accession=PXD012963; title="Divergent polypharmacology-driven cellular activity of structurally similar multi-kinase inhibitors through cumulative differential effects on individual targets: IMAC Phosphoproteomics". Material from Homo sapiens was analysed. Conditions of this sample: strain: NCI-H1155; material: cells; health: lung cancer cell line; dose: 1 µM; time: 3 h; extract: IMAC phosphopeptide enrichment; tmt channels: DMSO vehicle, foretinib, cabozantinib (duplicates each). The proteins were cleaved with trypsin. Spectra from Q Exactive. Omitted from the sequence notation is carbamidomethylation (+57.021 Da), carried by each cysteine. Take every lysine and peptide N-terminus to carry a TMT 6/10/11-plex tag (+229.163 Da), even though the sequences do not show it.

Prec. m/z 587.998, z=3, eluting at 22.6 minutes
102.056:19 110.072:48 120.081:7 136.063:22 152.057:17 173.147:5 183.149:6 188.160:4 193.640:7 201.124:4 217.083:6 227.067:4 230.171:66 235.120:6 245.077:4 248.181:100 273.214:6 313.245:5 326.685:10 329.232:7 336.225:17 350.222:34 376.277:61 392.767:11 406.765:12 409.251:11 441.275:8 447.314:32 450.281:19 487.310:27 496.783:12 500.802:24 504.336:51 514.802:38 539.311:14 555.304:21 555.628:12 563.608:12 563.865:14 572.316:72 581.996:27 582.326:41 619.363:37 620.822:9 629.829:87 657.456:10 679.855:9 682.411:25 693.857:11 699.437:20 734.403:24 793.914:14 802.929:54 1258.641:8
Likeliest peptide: RIAELSEDDQK (99%)
Elemental formula: C69[13C]8H130N18[15N]2O26
Backbone bonds with an ion: 8 of 10
Protein's organism: Homo sapiens
Peaks accounted for: y1 376.277; y2 504.336; y3 619.363; b1++ 193.640; b4 699.437; b4++ 350.222; b5++ 406.765; b6++ 450.281; b7++ 514.802; b8++ 572.316; b9 1258.641; b9++ 629.829; b10++ 693.857; y2-NH3 487.310; y10-H2O++ 679.855; b4-NH3 682.411; b6-H2O++ 441.275; b9-H2O++ 620.822; prec-H2O+++ 581.996; prec-NH3+++ 582.326; int LS 201.124; int SE 217.083; int ED-H2O 227.067; int ED 245.077; immonium E 102.056; cleaved tag 230.171